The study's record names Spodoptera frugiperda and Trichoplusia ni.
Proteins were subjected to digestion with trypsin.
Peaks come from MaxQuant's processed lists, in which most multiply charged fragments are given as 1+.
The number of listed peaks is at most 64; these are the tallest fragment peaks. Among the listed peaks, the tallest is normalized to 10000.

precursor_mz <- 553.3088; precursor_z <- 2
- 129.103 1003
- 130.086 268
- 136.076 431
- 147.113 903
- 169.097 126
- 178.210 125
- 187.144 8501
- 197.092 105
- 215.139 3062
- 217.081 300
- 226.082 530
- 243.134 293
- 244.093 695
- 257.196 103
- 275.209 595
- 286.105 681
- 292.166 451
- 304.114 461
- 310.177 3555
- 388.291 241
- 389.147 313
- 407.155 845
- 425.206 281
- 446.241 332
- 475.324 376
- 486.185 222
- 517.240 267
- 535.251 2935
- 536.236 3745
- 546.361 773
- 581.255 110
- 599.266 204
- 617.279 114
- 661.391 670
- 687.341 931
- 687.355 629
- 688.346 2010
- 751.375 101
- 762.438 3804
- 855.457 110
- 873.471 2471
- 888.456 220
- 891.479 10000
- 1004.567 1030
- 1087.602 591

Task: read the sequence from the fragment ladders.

The 2+ precursor ion, m/z 553.3088, has neutral mass 1104.603 Da.

With water plus a proton (19.018) as the starting point, the y ladder from the C-terminus reads:
y1 147.113: +128.095 = K
y2 275.209: +128.096 = K
y3 388.291: +113.082 = L/I
y4 475.324: +87.033 = S
y5 546.361: +71.037 = A
y6 661.391: +115.030 = D
y7 762.438: +101.047 = T
y8 891.479: +129.041 = E
y9 1004.567: +113.088 = L/I
Gap between the last y ion and the whole peptide (MH+): 101.04 = T

matched_peptide = TLETDASLKK; calculated_mass = 1104.603 Da. Caveat: nothing in these steps tells L from I.

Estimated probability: 99%
Peak identities: 147.113 (y1 +K); 275.209 (y2 +K); 388.291 (y3 +L); 475.324 (y4 +S); 546.361 (y5 +A); 661.391 (y6 +D); 762.438 (y7 +T); 891.479 (y8 +E); 446.241 (y8++); 1004.567 (y9 +L); 215.139 (b2 +TL); 129.103 (y1-H2O); 130.086 (y1-NH3); 257.196 (y2-H2O); 873.471 (y8-H2O); 187.144 (a2); 217.081 (TD internal); 243.134 (LE internal)